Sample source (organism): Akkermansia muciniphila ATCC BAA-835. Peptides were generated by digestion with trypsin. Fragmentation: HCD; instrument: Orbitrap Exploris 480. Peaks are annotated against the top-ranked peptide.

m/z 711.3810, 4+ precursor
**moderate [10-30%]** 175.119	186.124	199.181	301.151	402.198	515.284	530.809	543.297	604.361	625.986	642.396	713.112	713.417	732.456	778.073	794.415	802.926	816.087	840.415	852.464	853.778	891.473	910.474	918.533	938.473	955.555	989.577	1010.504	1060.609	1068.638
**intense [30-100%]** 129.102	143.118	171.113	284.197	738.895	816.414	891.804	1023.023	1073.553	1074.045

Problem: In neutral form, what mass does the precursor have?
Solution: The m/z less the proton mass (1.00728), all multiplied by 4, is 2841.495 Da.

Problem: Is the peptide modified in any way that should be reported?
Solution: No modification to report.

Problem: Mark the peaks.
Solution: 143.12: a2, 171.11: b2, 1023.02: y18++, 738.90: y13++, 891.80: y24+++ isotope, 284.20: b3, 816.41: y22+++ isotope, 1073.55: y19++, 1060.61: y9, 802.93: y14++, 794.42: y14-NH3++, 891.47: y24+++, 989.58: y8, 816.09: y22+++, 402.20: internal DGKT, 918.53: y7, 604.36: y5, 186.12: internal GK, 853.78: y23+++, 732.46: y6, 530.81: y9++, 175.12: y1, 301.15: internal DGK, 852.46: y15++

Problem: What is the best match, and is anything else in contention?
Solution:
* AVLLDGKTPEDVQGEMVAAWKKMGLR, 99%

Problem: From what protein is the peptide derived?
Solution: SLA1 homology domain-containing protein (Amuc_0137, B2ULT7), residues 413 to 438.

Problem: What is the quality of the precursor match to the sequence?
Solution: The m/z should be 711.3793 in theory, so the error is +2.4 ppm.

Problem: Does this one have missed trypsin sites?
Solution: 3 missed, following K7, K21 and K22.